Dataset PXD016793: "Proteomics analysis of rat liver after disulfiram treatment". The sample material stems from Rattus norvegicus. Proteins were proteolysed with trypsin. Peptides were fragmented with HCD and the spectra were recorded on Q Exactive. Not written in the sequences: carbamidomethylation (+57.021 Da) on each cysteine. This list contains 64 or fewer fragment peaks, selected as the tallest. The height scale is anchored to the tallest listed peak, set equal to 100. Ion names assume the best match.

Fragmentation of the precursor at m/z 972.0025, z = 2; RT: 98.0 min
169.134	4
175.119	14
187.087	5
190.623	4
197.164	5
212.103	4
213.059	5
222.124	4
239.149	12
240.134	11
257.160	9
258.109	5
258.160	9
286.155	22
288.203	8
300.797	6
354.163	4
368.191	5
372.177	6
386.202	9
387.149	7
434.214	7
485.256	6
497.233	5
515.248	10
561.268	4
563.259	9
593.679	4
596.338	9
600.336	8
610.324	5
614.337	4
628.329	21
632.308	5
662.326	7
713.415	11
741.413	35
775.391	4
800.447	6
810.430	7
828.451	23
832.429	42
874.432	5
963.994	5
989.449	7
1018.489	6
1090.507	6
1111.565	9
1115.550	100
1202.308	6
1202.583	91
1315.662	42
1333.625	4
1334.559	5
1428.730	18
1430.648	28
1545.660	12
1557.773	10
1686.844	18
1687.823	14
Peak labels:
y_1	175.119
y_3	434.214
y_4	563.259
y_5	662.326
y_7	832.429
y_9	1018.489
y_10	1115.550
y_11	1202.583
y_12	1315.662
y_13	1428.730
y_14	1557.773
y_15	1686.844
b_2	257.160
b_3	386.202
b_4	515.248
b_5	628.329
b_6	741.413
b_7	828.451
b_10	1111.565
b_2-H2O	239.149
b_2-NH3	240.134
b_3-H2O	368.191
b_4-H2O	497.233
b_5-H2O	610.324
b_7-H2O	810.430
a_5	600.336
a_6	713.415
a_7	800.447
int QE	258.109
int EEL-H2O	354.163
int EEL	372.177
int QEE	387.149
int EELL	485.256
ID: KQEELLSPADGIVECVR (confident)
Modified residues: only the fixed ones
Formula: C82H139N23O29S
Calculated mass: 1941.9830 Da
Explained intensity: 75%
Backbone bonds with an ion: 12 of 16
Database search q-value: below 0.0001
From protein: Thymidine phosphorylase (Tymp, Q5FVR2)
Position in protein: 370-386
Precursor neutral mass: 1941.990 Da
Stretches of unproven order: K1-Q2, A9-D10, G11-I12, C15-V16